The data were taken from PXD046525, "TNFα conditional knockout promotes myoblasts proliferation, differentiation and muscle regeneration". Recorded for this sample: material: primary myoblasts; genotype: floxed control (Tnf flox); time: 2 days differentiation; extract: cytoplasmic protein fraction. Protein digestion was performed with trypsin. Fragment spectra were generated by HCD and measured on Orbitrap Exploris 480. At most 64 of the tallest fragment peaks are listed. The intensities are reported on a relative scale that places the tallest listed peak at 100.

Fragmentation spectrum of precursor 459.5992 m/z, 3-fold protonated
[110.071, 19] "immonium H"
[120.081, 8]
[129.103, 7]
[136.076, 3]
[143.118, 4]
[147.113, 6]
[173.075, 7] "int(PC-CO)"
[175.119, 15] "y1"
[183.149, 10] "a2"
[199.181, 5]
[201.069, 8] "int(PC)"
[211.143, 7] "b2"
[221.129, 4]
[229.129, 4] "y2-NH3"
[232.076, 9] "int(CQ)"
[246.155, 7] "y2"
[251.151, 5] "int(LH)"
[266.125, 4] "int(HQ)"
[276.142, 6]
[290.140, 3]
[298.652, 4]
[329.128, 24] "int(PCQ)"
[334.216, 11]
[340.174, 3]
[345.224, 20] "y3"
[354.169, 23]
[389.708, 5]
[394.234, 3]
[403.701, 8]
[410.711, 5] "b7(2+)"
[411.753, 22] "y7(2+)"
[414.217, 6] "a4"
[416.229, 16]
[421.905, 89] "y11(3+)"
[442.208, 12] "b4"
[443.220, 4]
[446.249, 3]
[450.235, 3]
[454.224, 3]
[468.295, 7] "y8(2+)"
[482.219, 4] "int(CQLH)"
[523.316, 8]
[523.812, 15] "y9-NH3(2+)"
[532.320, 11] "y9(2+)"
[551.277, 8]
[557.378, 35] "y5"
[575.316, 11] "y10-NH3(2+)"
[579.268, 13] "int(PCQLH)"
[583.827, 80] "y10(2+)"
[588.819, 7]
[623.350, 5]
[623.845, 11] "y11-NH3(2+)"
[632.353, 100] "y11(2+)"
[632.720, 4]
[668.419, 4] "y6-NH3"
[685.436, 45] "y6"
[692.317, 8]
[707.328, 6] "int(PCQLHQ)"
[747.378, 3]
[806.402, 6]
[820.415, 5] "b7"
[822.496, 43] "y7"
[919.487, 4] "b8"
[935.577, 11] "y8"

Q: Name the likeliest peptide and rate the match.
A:
1) LPCQLHQVIVAR: 0.99